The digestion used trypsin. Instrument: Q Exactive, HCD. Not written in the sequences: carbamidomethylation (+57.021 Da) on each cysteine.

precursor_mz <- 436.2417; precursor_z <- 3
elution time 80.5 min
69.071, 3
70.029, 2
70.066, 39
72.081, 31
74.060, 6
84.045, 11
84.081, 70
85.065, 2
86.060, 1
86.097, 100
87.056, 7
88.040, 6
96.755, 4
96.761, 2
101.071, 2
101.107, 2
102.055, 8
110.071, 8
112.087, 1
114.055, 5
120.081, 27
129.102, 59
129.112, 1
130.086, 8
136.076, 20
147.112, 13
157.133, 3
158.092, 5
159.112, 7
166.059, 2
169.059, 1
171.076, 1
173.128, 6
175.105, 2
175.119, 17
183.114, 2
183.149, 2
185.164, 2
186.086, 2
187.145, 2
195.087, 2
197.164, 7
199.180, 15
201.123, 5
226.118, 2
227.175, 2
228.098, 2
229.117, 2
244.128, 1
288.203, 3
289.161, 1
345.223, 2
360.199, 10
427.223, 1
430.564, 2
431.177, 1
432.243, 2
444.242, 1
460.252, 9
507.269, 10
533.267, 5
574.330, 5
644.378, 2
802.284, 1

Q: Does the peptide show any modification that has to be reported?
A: No, nothing to report.

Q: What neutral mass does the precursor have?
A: 1305.703 Da, calculated as (m/z − 1.00728) × 3.

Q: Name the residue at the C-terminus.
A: R, that is, arginine.

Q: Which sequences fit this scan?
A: KISDLDKFANR
Estimated probability: 99%
Next best: nothing close

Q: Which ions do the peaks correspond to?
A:
84.081 → imm K-NH3
86.097 → imm L/I
87.056 → imm N
88.040 → imm D
101.107 → a_1
112.087 → imm R-NH3
120.081 → imm F
129.112 → imm R
158.092 → y_1-NH3
175.119 → y_1
289.161 → y_2
360.199 → y_3
427.223 → b_4-NH3
430.564 → parent-NH3^3
431.177 → int. SDLD
432.243 → y_7^2
444.242 → b_4
507.269 → y_4
533.267 → y_9^2

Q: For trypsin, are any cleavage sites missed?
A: The count is 2, after K1 and K7.

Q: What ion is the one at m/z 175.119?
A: m/z 175.119 is assigned as y_1, that is, the last residue (R), charge 1+.

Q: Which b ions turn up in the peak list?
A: b4.

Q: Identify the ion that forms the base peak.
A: The ion imm L/I gives the peak at m/z 86.097; it corresponds to the immonium ion of leucine or isoleucine.